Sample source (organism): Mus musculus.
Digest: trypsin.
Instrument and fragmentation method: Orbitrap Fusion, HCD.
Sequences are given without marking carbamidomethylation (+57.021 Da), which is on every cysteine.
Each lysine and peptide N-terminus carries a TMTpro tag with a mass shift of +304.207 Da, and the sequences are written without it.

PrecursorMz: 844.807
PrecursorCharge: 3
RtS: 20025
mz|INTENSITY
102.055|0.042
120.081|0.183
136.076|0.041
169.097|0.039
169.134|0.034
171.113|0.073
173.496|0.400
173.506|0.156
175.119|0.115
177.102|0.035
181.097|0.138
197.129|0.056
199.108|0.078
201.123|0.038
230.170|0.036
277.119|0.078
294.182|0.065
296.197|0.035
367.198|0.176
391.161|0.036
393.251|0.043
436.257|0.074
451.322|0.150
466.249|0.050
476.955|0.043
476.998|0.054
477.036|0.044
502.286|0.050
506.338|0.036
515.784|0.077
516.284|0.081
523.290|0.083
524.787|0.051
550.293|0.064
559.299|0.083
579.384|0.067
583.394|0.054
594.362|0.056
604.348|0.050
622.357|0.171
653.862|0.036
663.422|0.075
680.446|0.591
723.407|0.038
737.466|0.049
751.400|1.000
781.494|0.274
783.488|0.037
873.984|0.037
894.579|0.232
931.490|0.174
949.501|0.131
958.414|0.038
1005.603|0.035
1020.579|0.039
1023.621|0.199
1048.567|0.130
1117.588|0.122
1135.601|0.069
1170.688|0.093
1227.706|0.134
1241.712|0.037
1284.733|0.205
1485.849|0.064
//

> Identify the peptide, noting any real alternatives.
MSVQ[Deamidated]PTVSLGGFEITPPVVLR
Posterior probability: 0.99

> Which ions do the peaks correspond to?
- 102.06: Imm-E
- 120.08: Imm-F
- 169.13: int PV-CO
- 171.11: int LG
- 175.12: y1
- 181.10: int PT-H2O
- 197.13: int PV
- 199.11: int PT
- 201.12: int TV
- 277.12: int FE
- 294.18: int PPV
- 296.20: int PVV
- 391.16: int GGFE
- 393.25: int PPVV
- 436.26: b1
- 506.34: int PPVVL
- 523.29: b2
- 583.39: y5
- 594.36: a3
- 604.35: b3-H2O
- 622.36: b3
- 663.42: y6-NH3
- 680.45: y6
- 723.41: a4
- 751.40: b4
- 781.49: y7
- 894.58: y8
- 931.49: b6-H2O
- 949.50: b6
- 1005.60: y9-H2O
- 1020.58: a7
- 1023.62: y9
- 1048.57: b7
- 1117.59: b8-H2O
- 1135.60: b8
- 1170.69: y10
- 1227.71: y11
- 1284.73: y12

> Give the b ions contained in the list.
b1, b2, b3, b4, b6, b7 and b8.

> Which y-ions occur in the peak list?
y1, y5, y6, y7, y8, y9, y10, y11 and y12.

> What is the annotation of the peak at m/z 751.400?
The identity of the m/z 751.400 peak is b4: the first 4 residues (MSVQ), charge 1+.

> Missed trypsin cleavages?
No.